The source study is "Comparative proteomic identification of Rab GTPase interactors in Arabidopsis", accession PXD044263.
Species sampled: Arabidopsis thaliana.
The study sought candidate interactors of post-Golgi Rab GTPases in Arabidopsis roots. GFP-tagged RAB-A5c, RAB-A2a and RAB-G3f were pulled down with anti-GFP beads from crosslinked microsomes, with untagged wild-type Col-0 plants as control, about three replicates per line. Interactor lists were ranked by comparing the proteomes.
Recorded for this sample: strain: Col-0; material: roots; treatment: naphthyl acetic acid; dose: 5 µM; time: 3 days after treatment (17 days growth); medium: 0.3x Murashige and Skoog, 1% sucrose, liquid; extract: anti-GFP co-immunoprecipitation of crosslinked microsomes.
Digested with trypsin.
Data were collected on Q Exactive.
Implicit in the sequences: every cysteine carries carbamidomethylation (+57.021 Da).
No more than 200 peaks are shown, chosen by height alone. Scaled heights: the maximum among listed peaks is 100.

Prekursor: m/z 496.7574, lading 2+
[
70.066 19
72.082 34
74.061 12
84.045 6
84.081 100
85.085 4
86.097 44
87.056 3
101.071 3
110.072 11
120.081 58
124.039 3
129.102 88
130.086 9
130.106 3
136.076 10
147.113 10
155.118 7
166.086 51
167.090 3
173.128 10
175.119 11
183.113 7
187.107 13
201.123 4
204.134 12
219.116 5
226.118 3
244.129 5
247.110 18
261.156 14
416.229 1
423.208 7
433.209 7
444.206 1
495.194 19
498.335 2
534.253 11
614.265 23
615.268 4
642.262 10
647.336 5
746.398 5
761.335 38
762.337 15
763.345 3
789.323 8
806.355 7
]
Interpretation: VM(ox)VITGDNK, firm, 99%
Modifications: oxidation on M2; Bond coverage: 6 of 8; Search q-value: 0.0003; Stretches of unproven order: V1-M2, G6-D7
Assigned peaks: 72.082 immonium V | 74.061 immonium T | 84.081 immonium K-NH3 | 85.085 immonium K-NH3 M+1 | 86.097 immonium L/I | 87.056 immonium N | 129.102 y1-H2O+ | 130.086 y1-NH3+ | 130.106 y1-H2O+ M+1 | 147.113 y1+ | 183.113 b2-CH4SO+ | 219.116 a2+ | 244.129 y2-NH3+ | 247.110 b2+ | 261.156 y2+ | 433.209 y4+ | 534.253 y5+ | 647.336 y6+ | 746.398 y7+